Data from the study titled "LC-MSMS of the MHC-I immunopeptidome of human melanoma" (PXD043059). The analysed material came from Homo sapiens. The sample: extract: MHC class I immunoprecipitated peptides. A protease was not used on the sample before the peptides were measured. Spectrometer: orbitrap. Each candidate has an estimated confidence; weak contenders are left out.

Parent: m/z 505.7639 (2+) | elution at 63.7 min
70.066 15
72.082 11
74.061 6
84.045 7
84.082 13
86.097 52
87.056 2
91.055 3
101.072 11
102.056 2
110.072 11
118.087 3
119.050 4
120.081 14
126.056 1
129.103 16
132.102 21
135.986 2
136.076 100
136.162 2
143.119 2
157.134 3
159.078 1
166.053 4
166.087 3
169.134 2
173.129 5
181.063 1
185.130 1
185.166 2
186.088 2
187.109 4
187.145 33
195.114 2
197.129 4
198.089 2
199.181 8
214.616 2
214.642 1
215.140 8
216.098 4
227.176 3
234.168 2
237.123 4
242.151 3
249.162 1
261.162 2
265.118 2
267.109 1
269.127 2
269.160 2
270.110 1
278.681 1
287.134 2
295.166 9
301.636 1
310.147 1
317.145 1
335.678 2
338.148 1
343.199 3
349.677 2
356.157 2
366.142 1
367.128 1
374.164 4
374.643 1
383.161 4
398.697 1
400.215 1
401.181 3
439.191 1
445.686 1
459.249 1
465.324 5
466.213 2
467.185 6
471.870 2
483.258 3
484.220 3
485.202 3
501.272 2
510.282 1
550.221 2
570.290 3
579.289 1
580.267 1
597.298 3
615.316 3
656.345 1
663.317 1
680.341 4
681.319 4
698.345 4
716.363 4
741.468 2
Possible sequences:
* TLQGTNTYL (99%)
Modified residues: none | Calculated monoisotopic mass: 1009.5080 Da | Precursor error: +5.2 ppm | Explained intensity: 58% | Backbone bonds with an ion: 7 of 8 | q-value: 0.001 | Organism: Homo sapiens | Residues the ladder does not order: T1-L2
Peak assignments: a1 74.061, imm. Q-NH3 84.045, imm. L/I 86.097, imm. N 87.056, imm. Q 101.072, y1 132.102, imm. Y 136.076, internal GT 159.078, internal QG 186.088, a2 187.145, b2-H2O 197.129, internal TN-H2O 198.089, b2 215.140, internal TN 216.098, internal TY-CO 237.123, internal LQ 242.151, internal TY 265.118, internal QGT-H2O 269.127, internal QGT 287.134, y2 295.166, internal TNT 317.145, b3 343.199, b4 400.215, internal QGTN 401.181, b5-H2O 483.258, b5 501.272, b6-H2O 597.298, b6 615.316, b7-H2O 698.345, b7 716.363